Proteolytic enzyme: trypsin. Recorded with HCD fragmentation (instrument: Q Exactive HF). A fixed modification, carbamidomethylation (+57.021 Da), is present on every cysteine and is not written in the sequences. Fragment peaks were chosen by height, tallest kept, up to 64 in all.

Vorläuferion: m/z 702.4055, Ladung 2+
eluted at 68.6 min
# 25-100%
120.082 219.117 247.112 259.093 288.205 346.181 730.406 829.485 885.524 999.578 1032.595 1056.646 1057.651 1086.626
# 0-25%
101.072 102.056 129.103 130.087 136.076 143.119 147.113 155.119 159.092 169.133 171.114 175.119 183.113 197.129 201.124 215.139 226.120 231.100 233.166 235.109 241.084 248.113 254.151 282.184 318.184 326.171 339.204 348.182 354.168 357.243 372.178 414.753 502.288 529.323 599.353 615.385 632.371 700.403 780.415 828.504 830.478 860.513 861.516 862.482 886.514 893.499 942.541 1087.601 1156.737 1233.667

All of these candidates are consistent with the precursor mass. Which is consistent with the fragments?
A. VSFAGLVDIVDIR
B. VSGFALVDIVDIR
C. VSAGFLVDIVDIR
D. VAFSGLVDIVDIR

D - VAFSGLVDIVDIR. How many b and y ions does each candidate match? 6 for A, 5 for B, 5 for C and 10 for D.

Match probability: 99%
Peaks accounted for: 120.08: imm. F | 143.12: a2 | 171.11: b2 | 175.12: y1 | 288.21: y2 | 318.18: b3 | 615.39: y5 | 730.41: y6 | 829.49: y7 | 999.58: y9 | 1086.63: y10 | 1233.67: y11